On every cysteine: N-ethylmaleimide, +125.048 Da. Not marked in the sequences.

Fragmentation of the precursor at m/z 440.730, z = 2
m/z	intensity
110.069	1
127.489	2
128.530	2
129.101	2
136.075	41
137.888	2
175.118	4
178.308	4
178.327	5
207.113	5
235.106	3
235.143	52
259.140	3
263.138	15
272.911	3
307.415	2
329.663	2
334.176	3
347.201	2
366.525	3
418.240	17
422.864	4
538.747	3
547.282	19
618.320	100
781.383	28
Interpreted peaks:
- y1, 175.118
- y3, 347.201
- y4, 418.240
- y5, 547.282
- y6, 618.320
- y7, 781.383
- b2, 263.138
- b3, 334.176
- y2-NH3, 259.140
- a2, 235.143
- internal YA-CO, 207.113
- internal YA, 235.106
- immonium Y, 136.075
Hits:
#1 VYAEAATR	confident
Chemical formula: C38H61N11O13
Monoisotopic mass: 879.4450 Da
Share of listed intensity explained: 89%

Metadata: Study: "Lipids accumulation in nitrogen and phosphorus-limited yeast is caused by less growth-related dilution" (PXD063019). The study's record names Yarrowia lipolytica and Rhodotorula toruloides. Sample conditions: strain: IFO0880; material: cells; method: label-free data-dependent acquisition, Orbitrap Fusion Lumos. Enzyme: trypsin. The fragmentation method was HCD.